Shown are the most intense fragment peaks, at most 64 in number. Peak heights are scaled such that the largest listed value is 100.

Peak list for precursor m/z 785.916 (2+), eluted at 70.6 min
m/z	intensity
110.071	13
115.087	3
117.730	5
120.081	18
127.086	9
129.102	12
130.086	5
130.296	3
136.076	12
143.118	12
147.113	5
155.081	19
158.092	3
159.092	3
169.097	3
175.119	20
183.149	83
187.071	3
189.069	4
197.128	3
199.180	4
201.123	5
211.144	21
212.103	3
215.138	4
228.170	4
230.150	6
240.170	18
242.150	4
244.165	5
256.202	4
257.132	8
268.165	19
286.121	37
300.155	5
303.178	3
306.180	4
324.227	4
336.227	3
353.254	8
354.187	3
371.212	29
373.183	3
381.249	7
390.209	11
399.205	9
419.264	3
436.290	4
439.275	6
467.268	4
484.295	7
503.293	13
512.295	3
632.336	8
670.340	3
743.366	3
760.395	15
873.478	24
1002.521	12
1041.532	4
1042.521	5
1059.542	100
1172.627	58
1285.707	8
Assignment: MGPILGELQELSQR
Reliability: near certain
Not ruled out: none found
PTMs: none
Chemical formula: C67H115N19O22S
Backbone bonds with an ion: 12 of 13
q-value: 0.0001
Organism: Escherichia coli
Labelled peaks: 175.119 (y1), 303.178 (y2), 390.209 (y3), 503.293 (y4), 632.336 (y5), 760.395 (y6), 873.478 (y7), 1002.521 (y8), 1059.542 (y9), 1172.627 (y10), 1285.707 (y11), 189.069 (b2), 286.121 (b3), 399.205 (b4), 512.295 (b5), 158.092 (y1-NH3), 373.183 (y3-NH3), 743.366 (y6-NH3), 1041.532 (y9-H2O), 1042.521 (y9-NH3), 371.212 (a4), 484.295 (a5), 127.086 (int(GP-CO)), 155.081 (int(GP)), 183.149 (int(PI-CO)), 187.071 (int(GE)), 201.123 (int(LS)), 211.144 (int(PI)), 242.150 (int(LQ)), 268.165 (int(GPI)), 300.155 (int(LGE)), 324.227 (int(PIL)), 381.249 (int(GPIL))

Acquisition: The biological material was derived from Escherichia coli. Peptides were produced with trypsin as the protease. Which instrument and fragmentation? Q Exactive and HCD.